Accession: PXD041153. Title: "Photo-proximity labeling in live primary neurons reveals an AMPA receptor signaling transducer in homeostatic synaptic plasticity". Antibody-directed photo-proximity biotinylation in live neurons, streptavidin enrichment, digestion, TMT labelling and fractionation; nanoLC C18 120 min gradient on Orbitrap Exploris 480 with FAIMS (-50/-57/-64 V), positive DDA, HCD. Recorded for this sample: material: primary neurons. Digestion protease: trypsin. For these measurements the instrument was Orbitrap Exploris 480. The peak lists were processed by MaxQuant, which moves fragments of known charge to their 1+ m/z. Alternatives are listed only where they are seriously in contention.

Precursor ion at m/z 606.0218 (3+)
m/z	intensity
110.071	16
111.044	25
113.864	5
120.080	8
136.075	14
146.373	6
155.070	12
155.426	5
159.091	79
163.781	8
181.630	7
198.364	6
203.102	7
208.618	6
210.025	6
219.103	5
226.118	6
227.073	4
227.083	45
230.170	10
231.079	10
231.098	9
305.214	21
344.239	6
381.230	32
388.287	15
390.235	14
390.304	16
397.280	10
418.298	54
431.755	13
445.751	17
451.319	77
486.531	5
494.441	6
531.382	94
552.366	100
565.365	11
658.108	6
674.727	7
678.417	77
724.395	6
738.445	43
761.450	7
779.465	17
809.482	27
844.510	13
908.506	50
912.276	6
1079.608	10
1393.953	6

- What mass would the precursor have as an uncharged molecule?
  First m/z − 1.00728, then × 3: 1815.044 Da.

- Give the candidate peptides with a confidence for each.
  [+304.2071]-LLM[+15.9949]TEVAWTK[+304.2071]
Estimated probability: 99%

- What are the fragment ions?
  552.37: y2+, 531.38: b2+, 159.09: imm W, 678.42: b3+, 451.32: y1+, 418.30: b1+, 908.51: b5+, 738.45: y3+, 809.48: y4+, 305.21: tag ion, 779.47: b4+, 390.30: a1+, 844.51: b5-CH4SO+, 231.10: int. TE, 203.10: int. TE-CO, 761.45: b4-H2O+